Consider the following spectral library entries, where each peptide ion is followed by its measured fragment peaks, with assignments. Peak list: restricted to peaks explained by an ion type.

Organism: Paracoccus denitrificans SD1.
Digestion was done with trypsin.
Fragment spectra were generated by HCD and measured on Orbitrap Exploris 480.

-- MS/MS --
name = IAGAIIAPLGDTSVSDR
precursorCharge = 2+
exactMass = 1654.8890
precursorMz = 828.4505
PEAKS
- 1046.511/100 y10
- 313.187/56 b4
- 1117.548/55 y11
- 1230.633/48 y12
- 426.271/37 b5
- 398.276/19 a5
- 285.192/19 a4
- 242.150/19 b3
- 1343.719/11 y13
- 175.119/11 y1
- 664.326/11 y6
- 539.355/8 b6
- 523.759/7 y10++
- 836.373/6 y8
- 355.234/6 internal GAII
- 185.128/5 b2
- 200.103/5 internal AGA
- 949.458/4 y9
- 559.276/4 y11++
- 610.392/4 b7
- 298.212/4 internal AII
- 227.174/4 internal II
- 511.358/3 a6
- 157.133/3 a2
- 1028.500/3 y10-H2O
- 377.177/3 y3
- 1471.783/3 y15
- 1099.534/2 y11-H2O
Assignment confidence: 0.99

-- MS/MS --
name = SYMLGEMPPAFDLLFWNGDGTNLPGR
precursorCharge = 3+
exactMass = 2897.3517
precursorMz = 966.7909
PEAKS
- 329.193/100 y3
- 886.439/50 y9
- 1044.021/50 y19++
- 714.389/45 y7
- 1000.480/44 y10
- 251.102/39 b2
- 1186.557/38 y11
- 1333.635/34 y12
- 528.246/33 internal PPAFD
- 382.142/33 b3
- 681.291/24 b6
- 223.108/18 a2
- 641.329/18 internal PPAFDL
- 1035.516/18 y19-NH3++
- 663.276/16 b6-H2O
- 431.195/14 internal MLGE
- 794.314/8 b7-H2O
- 812.336/8 b7
- 556.319/7 y5
- 442.279/7 y4
- 829.408/6 y8
- 1169.542/6 y11-NH3
- 413.216/6 internal PPAF
- 657.361/6 y6
Assignment confidence: 0.99